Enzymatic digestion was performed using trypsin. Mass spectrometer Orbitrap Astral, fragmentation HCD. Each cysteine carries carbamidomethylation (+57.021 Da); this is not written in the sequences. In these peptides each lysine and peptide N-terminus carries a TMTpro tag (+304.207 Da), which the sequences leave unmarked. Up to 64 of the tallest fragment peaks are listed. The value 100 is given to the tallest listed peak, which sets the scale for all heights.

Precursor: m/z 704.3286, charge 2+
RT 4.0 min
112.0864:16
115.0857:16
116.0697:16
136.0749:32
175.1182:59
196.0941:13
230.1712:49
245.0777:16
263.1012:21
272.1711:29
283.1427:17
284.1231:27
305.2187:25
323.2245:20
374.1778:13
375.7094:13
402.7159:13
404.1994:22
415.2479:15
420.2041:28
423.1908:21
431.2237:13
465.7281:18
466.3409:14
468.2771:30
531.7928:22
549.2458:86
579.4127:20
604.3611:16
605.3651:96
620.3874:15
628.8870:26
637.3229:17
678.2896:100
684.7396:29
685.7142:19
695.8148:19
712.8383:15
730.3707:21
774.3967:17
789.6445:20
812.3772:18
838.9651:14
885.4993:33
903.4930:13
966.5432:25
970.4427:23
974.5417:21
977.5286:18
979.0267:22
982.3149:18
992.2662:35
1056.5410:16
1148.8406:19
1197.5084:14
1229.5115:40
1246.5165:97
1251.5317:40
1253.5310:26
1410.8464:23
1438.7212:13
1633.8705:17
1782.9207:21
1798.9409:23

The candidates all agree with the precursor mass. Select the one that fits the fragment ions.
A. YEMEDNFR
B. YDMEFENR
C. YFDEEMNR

Choice C (YFDEEMNR). Count the b and y ions that match: 2 for A, 3 for B and 6 for C.

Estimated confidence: 95%
Peak assignments: R-NH3 immonium (112.09), Y immonium (136.07), y(1)+ (175.12), y(3)+ (420.20), b(1)+ (468.28), y(4)+ (549.25), y(5)+ (678.29), prec-NH3++ (695.81), b(3)+ (730.37), b(5)-H2O+ (970.44)